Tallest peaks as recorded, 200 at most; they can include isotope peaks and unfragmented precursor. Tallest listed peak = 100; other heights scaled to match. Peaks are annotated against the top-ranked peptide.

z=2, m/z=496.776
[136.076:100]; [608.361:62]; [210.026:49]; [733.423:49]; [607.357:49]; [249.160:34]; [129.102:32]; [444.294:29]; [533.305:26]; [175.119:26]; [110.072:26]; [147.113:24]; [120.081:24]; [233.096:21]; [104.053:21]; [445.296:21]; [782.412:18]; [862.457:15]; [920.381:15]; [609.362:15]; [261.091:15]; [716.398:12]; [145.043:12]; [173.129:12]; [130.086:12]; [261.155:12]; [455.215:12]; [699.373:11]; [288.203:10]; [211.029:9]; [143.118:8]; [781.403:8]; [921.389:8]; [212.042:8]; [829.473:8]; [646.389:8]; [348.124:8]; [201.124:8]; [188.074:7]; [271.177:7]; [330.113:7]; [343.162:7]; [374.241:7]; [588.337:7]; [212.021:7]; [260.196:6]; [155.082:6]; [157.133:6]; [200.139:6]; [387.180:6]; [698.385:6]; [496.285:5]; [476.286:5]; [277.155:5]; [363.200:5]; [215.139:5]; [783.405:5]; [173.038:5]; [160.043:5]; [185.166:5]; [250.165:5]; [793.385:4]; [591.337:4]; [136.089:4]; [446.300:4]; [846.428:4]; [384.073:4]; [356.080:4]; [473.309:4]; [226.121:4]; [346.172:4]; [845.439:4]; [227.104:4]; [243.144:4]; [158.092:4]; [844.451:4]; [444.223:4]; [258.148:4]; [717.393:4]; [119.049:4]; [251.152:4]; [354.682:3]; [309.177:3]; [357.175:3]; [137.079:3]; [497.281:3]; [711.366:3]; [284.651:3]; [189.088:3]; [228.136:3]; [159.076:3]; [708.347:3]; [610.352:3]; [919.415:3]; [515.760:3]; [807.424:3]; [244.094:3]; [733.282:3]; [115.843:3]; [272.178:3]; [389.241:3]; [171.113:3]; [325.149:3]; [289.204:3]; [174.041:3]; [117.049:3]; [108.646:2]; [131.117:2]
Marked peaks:
147.113: y1 +K
261.155: y2 +N
374.241: y3 +I
473.309: y4 +V
588.337: y5 +D
716.398: y6 +Q
829.473: y7 +L
277.155: b2 +YL
846.428: b7
129.102: y1-H2O
130.086: y1-NH3
243.144: y2-H2O
698.385: y6-H2O
699.373: y6-NH3
249.160: a2
343.162: internal QDV
357.175: internal LQD
136.076: imm Y
137.079: imm Y+i
250.165: a2+i
Likeliest peptide: YLQDVINK (confidence 0.99)
Chemical formula: C45H73N11O14; Bond coverage: 7 of 7; Observed mass: 991.537 Da

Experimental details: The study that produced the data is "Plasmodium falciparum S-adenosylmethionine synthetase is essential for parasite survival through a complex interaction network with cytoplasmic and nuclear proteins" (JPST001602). Experimental condition: organism: Plasmodium falciparum; strain: NF54; extract: streptavidin pull-down of biotinylated proteins; method: nanoLC-MS/MS Orbitrap Exploris 480 DDA positive mode. Proteolysis was carried out with trypsin. How were the ions fragmented? By HCD.